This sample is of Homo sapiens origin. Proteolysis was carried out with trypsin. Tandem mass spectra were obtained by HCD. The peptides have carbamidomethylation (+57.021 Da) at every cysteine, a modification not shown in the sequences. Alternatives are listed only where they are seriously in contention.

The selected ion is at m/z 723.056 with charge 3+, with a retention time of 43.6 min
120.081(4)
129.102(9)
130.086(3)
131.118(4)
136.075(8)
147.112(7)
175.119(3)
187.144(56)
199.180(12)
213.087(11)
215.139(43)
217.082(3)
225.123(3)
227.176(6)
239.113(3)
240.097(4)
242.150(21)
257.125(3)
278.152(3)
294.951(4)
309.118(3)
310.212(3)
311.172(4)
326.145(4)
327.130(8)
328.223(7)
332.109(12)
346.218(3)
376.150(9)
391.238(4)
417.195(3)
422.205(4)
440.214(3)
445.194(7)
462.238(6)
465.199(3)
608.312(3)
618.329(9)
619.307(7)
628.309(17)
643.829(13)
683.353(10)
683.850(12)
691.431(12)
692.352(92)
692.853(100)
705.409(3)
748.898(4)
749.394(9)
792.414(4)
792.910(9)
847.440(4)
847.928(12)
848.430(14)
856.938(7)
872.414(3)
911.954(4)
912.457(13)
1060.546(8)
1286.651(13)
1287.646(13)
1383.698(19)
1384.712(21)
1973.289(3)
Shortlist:
1. TLLQQSLPPESQQVRWEK | firm, 99%
Modified residues: none
Chemical formula: C96H155N27O30
Calculated mass: 2166.1433 Da
Bonds covered: 10 of 17
Organism: Homo sapiens
Order not fixed by the main ion series: T1-L2, P9-E10, S11-V14, W16-E17
Annotated peaks:
mz,ion
147.11,y(1)+
462.24,y(3)+
618.33,y(4)+
1060.55,y(8)+
1286.65,y(10)+
643.83,y(10)++
1383.70,y(11)+
692.35,y(11)++
748.90,y(12)++
792.41,y(13)++
215.14,b(2)+
328.22,b(3)+
129.10,y(1)-H2O+
130.09,y(1)-NH3+
683.35,y(11)-H2O++
683.85,y(11)-NH3++
847.44,y(14)-H2O++
847.93,y(14)-NH3++
911.95,y(15)-NH3++
310.21,b(3)-H2O+
187.14,a(2)+
199.18,internal-LL-CO
217.08,internal-ES
227.18,internal-LL
242.15,internal-LQ
257.13,internal-QQ
692.85,y(11)++ 13C
848.43,y(14)-NH3++ 13C
1287.65,y(10)+ 13C
1384.71,y(11)+ 13C